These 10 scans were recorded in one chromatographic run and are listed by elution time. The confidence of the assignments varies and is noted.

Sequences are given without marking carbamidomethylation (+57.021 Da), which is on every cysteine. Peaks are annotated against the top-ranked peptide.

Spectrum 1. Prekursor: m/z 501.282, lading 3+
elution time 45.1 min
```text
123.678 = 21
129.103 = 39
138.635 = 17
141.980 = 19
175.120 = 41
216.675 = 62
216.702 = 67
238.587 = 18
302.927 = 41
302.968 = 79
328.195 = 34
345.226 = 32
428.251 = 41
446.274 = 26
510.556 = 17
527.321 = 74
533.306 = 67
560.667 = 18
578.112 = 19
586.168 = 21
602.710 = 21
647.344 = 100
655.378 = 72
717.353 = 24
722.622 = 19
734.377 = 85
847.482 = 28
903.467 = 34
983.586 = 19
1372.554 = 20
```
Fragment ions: y1 at 175.120; b6 2+ at 328.195; y3 at 345.226; b4 at 428.251; y4 at 446.274; b5 at 527.321; y5 at 533.306; y6 at 647.344; b6 at 655.378; y7-NH3 at 717.353; y7 at 734.377
Ranking:
1. KIDAVQLSNSTVAR, near certain

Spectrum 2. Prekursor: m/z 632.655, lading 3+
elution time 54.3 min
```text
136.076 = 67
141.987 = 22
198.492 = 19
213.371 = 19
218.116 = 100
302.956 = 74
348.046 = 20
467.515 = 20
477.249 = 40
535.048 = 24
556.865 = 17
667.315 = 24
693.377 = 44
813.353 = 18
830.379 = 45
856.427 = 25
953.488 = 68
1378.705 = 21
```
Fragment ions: immonium Y at 136.076; y9 2+ at 477.249; b7 at 667.315; y7 at 693.377; b8-NH3 at 813.353; b8 at 830.379; y9 at 953.488
Ranking:
1. QGSHSVAYLPYTASSLSK, very likely

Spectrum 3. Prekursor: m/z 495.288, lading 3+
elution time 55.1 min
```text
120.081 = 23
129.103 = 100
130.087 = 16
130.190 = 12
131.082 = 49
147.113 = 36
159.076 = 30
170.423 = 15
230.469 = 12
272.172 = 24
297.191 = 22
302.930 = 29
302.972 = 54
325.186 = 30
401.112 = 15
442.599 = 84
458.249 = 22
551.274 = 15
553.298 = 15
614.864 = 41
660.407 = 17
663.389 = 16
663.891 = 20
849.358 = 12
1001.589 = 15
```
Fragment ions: y1-H2O at 129.103; y1-NH3 at 130.087; a2 at 131.082; y1 at 147.113; b2 at 159.076; internal-PGGI at 325.186; y13 3+ at 442.599; internal-PGGILD at 553.298; y12 2+ at 614.864; y6 at 660.407; y13 2+ at 663.389; y13 2+ 13C at 663.891; y9 at 1001.589
Ranking:
1. SAPGGILDLNKVATK, very likely

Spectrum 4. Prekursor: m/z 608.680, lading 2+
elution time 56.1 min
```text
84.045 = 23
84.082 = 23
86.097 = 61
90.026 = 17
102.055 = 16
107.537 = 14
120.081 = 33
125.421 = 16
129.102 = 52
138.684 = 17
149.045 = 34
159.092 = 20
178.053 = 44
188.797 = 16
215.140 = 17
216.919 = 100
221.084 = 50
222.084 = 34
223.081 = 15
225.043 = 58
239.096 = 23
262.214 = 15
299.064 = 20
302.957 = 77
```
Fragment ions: no ion series assigned
Ranking: unknown

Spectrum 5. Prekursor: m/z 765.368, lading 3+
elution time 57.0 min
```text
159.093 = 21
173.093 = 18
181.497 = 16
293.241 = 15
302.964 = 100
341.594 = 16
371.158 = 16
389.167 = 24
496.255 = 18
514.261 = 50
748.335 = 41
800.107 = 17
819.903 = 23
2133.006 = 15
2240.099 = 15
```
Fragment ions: b5 at 496.255; b9 2+ at 514.261; y12 2+ at 748.335
Ranking:
1. SLAHSFRDLPTNDPCHRDR, long shot

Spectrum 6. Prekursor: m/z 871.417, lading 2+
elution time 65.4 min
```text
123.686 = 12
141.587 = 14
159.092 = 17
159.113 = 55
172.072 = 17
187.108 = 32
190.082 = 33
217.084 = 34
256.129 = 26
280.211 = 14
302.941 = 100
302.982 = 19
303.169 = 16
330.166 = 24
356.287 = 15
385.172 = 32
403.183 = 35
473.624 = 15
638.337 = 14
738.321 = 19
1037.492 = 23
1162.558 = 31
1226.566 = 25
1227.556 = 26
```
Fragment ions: no ion series assigned
Ranking: no confident match

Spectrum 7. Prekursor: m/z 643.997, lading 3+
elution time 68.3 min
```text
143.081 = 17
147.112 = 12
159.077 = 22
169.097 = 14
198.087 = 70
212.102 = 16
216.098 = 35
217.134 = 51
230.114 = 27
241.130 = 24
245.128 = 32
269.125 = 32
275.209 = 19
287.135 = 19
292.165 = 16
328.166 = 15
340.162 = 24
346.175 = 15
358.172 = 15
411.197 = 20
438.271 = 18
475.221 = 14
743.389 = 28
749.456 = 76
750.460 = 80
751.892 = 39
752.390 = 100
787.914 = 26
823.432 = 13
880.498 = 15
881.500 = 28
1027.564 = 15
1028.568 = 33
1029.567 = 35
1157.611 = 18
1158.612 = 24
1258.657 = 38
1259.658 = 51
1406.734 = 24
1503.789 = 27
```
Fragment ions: no ion series assigned
Ranking: no peptide assigned

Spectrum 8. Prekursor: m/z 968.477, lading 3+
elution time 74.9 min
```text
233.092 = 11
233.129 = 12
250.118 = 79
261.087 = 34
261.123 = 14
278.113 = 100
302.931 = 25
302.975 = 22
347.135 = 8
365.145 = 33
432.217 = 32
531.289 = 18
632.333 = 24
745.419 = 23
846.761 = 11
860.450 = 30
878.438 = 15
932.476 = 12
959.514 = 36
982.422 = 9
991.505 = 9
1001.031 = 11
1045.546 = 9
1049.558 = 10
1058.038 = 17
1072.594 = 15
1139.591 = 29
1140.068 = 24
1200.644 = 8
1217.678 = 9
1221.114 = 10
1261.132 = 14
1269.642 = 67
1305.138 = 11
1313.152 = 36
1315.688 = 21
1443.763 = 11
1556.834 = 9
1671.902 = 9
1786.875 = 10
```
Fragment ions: no ion series assigned
Ranking: none found

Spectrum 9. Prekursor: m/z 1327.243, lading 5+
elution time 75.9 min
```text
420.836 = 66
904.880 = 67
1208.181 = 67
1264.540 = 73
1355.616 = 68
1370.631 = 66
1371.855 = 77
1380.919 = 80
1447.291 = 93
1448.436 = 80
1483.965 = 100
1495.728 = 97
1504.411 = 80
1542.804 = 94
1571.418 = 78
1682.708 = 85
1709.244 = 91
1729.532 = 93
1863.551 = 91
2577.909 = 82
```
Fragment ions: no ion series assigned
Ranking: unassigned

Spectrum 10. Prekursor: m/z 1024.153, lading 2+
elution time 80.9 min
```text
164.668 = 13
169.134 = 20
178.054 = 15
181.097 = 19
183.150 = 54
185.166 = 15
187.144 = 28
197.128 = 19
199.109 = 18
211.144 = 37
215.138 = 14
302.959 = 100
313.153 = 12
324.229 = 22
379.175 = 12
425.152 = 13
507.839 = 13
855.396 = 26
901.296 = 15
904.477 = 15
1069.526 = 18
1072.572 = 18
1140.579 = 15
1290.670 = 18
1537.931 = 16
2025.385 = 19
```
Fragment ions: no ion series assigned
Ranking: unassigned

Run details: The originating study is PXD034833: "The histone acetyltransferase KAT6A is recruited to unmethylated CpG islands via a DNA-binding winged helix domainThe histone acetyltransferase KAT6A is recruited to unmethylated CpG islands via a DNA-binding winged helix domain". Sample source (organism): Homo sapiens. Affinity purification–mass spectrometry to identify interaction partners of the histone acetyltransferase KAT6A. FLAG-HA-tagged wild-type KAT6A, a winged helix WH1 KQ-AA DNA-binding mutant and a FLAG-HA-GFP control were stably expressed in HEK293 cells and immunoprecipitated, in biological triplicates. Whole cell NP-40 extracts; FLAG M2 agarose immunoprecipitation; on-bead trypsin digestion after reduction/alkylation; nanoLC C18 25 cm, 50-min gradient; Q Exactive HF data-dependent top10 acquisition, label free. Sample details: strain: HEK293; material: cells; extract: FLAG immunoprecipitation. enzyme=trypsin. How were the spectra acquired? On Q Exactive HF, using HCD.